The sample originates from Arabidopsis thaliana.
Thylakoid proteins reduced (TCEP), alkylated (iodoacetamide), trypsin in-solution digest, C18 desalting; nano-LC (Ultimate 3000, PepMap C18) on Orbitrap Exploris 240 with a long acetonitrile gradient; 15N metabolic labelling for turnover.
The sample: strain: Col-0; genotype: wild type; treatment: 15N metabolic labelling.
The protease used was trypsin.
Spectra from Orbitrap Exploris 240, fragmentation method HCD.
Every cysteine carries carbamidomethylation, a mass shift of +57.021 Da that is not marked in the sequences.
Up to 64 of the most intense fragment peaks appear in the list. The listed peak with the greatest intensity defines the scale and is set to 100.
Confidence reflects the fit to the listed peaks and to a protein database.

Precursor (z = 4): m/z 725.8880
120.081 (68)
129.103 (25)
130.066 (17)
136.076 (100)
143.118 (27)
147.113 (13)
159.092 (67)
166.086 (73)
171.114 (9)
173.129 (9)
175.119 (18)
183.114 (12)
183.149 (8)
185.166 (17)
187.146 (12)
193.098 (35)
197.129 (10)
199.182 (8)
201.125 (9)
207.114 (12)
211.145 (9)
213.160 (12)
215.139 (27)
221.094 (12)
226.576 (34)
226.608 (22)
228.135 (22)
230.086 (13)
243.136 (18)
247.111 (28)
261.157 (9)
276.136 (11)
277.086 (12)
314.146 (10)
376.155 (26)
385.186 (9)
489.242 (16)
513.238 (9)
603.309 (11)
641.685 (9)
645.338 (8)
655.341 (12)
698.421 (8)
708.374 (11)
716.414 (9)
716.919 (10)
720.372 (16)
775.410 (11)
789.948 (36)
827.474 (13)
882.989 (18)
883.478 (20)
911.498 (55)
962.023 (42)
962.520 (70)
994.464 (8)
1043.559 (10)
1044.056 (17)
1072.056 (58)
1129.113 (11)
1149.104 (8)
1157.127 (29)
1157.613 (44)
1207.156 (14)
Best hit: VM[+15.9949]ELVGLGYTGWFVYRYLLFKSSR
Assignment confidence: high
Not ruled out: none close
Modifications: oxidation on M2
Formula: C139H206N32O34S
Monoisotopic mass: 2899.5095 Da
Matched intensity: 64%
Backbone bonds with an ion: 13 of 23
Assignments:
120.081 (68) "Imm-F"
129.103 (25) "?"
130.066 (17) "?"
136.076 (100) "Imm-Y"
143.118 (27) "int GL-CO"
147.113 (13) "?"
159.092 (67) "Imm-W"
166.086 (73) "?"
171.114 (9) "int GL"
173.129 (9) "?"
175.119 (18) "y1"
183.114 (12) "b2-CH4SO"
183.149 (8) "?"
185.166 (17) "int LV-CO"
187.146 (12) "?"
193.098 (35) "int GY-CO"
197.129 (10) "?"
199.182 (8) "?"
201.125 (9) "?"
207.114 (12) "?"
211.145 (9) "?"
213.160 (12) "int LV"
215.139 (27) "int EL-CO"
221.094 (12) "int GY"
226.576 (34) "?"
226.608 (22) "?"
228.135 (22) "int GLG"
230.086 (13) "?"
243.136 (18) "int EL"
247.111 (28) "b2"
261.157 (9) "?"
276.136 (11) "?"
277.086 (12) "int M[+15.9949]E"
314.146 (10) "?"
376.155 (26) "b3"
385.186 (9) "?"
489.242 (16) "b4"
513.238 (9) "?"
603.309 (11) "?"
641.685 (9) "y15+++"
645.338 (8) "b6"
655.341 (12) "?"
698.421 (8) "?"
708.374 (11) "?"
716.414 (9) "y11++"
716.919 (10) "y11++ isotope"
720.372 (16) "?"
775.410 (11) "?"
789.948 (36) "y12++"
827.474 (13) "?"
882.989 (18) "y13++"
883.478 (20) "?"
911.498 (55) "y14++"
962.023 (42) "y15++"
962.520 (70) "y15++ isotope"
994.464 (8) "?"
1043.559 (10) "y16++"
1044.056 (17) "y16++ isotope"
1072.056 (58) "y17++"
1129.113 (11) "?"
1149.104 (8) "?"
1157.127 (29) "y19++"
1157.613 (44) "?"
1207.156 (14) "?"